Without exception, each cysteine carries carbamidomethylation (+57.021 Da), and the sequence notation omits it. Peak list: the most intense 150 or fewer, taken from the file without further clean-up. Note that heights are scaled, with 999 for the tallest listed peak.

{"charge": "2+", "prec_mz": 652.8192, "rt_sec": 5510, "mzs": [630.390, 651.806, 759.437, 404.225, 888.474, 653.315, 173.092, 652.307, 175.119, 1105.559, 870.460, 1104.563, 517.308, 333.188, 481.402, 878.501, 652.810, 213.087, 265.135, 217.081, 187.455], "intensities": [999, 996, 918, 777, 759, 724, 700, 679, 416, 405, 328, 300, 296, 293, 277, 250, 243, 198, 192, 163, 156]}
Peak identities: y1 at 175.119 | y3 at 333.188 | y4 at 404.225 | y5 at 517.308 | y6 at 630.390 | y7 at 759.437 | y8 at 888.474 | y10 at 1104.563 | y8-18 at 870.460 | a2 at 173.092 | int. SE at 217.081 | y10 13C at 1105.559
Proposed peptide: EASEEELLASAR [99%]
Mods: none
Mass error: -1.3 ppm
Intensity explained: 63%
Bond coverage: 8 of 11
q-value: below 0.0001
Precursor neutral mass: 1303.624 Da

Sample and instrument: Organism of origin: Pseudomonas aeruginosa PAO1. Proteolysis: trypsin. Which instrument? Q Exactive.